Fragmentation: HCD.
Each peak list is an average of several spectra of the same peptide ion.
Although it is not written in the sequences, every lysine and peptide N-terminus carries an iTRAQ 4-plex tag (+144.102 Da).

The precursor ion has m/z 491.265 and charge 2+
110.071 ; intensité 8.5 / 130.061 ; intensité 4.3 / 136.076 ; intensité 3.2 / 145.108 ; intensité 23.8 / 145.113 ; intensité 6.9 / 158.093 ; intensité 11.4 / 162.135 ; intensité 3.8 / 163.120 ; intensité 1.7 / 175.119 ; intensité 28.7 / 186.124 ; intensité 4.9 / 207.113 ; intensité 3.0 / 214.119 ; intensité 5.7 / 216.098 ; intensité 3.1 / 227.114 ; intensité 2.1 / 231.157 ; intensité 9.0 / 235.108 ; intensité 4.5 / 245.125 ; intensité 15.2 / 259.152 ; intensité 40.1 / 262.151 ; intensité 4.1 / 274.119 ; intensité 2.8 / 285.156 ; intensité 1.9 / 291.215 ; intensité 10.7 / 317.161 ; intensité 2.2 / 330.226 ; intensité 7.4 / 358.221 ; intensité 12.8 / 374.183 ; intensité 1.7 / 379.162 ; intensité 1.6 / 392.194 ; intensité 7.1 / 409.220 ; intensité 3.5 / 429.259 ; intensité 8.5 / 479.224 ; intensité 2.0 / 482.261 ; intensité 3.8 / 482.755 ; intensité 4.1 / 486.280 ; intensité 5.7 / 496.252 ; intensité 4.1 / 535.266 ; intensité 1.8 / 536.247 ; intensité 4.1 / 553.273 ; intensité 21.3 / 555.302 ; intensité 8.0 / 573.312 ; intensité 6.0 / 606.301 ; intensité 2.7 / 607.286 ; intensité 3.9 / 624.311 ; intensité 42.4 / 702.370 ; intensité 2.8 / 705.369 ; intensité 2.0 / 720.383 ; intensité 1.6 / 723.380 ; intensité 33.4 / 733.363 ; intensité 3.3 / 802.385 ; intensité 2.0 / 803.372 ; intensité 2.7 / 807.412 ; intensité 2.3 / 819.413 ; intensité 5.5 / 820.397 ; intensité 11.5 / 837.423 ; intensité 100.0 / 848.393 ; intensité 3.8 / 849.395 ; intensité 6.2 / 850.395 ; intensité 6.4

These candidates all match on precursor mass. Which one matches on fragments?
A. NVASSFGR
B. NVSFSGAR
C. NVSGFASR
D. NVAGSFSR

D
Matching b and y ions: 8 for A, 6 for B, 8 for C and 14 for D.

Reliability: very high
Annotated peaks: 624.31 y6, 259.15 b1, 723.38 y7, 175.12 y1, 145.11 intact tag, 553.27 y5, 245.13 y2-17, 358.22 b2, 158.09 y1-17, 231.16 a1, 429.26 b3, 555.30 b5-18, 330.23 a2, 392.19 y3-17, 573.31 b5, 486.28 b4, 235.11 int(SF), 482.76 prec-17^2+, 536.25 y5-17, 262.15 y2, 496.25 y4, 607.29 y6-17, 482.26 prec-18^2+, 409.22 y3, 216.10 int(AGS), 207.11 int(SF-28), 702.37 b6-18, 606.30 y6-18, 807.41 b7, 705.37 y7-18, 479.22 y4-17, 535.27 y5-18, 720.38 b6, 379.16 int(GSFS)